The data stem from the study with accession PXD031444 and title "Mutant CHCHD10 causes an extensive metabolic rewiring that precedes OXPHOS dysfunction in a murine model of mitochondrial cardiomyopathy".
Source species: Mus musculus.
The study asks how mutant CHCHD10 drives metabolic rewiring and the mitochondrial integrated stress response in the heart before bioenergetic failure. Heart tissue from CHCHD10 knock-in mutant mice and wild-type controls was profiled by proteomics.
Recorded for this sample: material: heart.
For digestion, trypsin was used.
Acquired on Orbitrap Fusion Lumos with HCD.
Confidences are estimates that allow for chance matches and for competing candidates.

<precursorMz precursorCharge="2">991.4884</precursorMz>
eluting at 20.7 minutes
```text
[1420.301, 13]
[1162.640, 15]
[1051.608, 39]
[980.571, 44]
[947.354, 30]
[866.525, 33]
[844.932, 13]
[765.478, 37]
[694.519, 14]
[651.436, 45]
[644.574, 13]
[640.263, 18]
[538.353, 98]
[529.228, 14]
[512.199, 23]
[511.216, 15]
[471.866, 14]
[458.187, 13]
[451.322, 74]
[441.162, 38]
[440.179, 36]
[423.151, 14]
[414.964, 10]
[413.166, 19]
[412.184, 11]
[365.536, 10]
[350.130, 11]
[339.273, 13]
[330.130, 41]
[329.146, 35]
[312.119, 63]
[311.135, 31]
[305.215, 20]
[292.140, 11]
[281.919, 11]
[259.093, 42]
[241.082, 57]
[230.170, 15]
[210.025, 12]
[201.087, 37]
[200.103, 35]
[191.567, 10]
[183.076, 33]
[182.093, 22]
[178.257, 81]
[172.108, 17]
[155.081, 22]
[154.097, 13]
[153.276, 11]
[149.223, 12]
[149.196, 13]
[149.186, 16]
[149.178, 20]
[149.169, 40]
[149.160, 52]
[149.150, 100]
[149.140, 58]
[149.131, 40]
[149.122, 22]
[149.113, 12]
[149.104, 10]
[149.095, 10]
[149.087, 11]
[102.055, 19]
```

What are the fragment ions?
immonium E 102.055, a2 172.108, b2-H2O 182.093, b2-NH3 183.076, b2 200.103, int(AE) 201.087, int(EE-H2O) 241.082, int(EE) 259.093, intact tag 305.215, b3-H2O 311.135, b3-NH3 312.119, b3 329.146, int(AEE) 330.130, b4-H2O 440.179, b4-NH3 441.162, y1 451.322, b4 458.187, b5-H2O 511.216, b5-NH3 512.199, b5 529.228, y2 538.353, b6-H2O 640.263, y3 651.436, y4 765.478, y5 866.525, y6 980.571

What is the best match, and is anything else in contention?
  QAEEAEEQSNTNLSK(+304.21) (almost certain)

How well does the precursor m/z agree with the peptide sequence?
Theory gives m/z 991.4853; the error is then +3.1 ppm.